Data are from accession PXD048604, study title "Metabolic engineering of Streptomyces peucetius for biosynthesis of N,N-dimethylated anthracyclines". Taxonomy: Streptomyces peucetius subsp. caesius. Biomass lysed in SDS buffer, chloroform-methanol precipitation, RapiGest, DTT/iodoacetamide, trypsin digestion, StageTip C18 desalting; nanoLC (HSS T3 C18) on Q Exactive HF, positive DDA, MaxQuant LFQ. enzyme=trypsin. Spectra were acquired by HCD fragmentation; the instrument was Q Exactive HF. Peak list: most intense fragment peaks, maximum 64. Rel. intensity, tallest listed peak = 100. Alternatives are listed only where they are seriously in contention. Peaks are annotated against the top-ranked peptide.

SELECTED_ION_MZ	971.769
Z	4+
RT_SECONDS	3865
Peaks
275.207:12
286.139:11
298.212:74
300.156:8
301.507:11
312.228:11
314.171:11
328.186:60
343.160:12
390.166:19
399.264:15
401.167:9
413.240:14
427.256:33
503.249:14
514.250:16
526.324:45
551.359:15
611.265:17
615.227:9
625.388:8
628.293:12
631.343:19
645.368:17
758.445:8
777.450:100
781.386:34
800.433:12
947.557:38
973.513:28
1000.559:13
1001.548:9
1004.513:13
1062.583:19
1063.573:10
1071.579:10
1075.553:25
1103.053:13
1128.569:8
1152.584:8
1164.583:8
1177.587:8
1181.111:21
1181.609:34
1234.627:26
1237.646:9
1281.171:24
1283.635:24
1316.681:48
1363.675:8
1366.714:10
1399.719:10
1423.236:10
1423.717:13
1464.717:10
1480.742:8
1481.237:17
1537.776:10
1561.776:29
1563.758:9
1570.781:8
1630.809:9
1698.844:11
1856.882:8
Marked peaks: 275.21 (y2 +KK) | 551.36 (y4 +YL) | 777.45 (y6 +PE) | 947.56 (y8 +GI) | 1062.58 (y9 +D) | 1177.59 (y10 +D) | 1234.63 (y11 +G) | 1363.68 (y12 +E) | 1464.72 (y13 +T) | 1561.78 (y14 +P) | 781.39 (y14^2) | 1103.05 (y20^2) | 1152.58 (y21^2 +V) | 1181.11 (y22^2 +G) | 1237.65 (y23^2 +L) | 1281.17 (y24^2 +S) | 1316.68 (y25^2 +A) | 1423.24 (y27^2 +NV) | 1480.74 (y28^2 +D) | 298.21 (b3 +VVV) | 526.32 (b5 +LD) | 625.39 (b6 +V) | 286.14 (internal VGE) | 300.16 (internal GEL) | 312.23 (internal VVL) | 328.19 (internal VLD) | 343.16 (internal LDN) | 390.17 (internal PEY) | 401.17 (internal DVGE) | 427.26 (internal VVLD) | 503.25 (internal IPEY) | 615.23 (internal PTEGDD) | 631.34 (internal PEYLK) | 1181.61 (y22^2 iso1) | 1481.24 (y28^2 iso1)
Putative IDs:
#1 VVVLDVGELDNVASLGVRPVGYAPTEGDDGIPEYLKK	0.99
Modifications: none; Matched intensity: 69%; Bonds covered: 21 of 36; Precursor neutral mass: 3883.047 Da; Order taken from the database: L4-D5, G7-L9, N11-V12, R18-A23, G30-I31, P32-E33, Y34-L35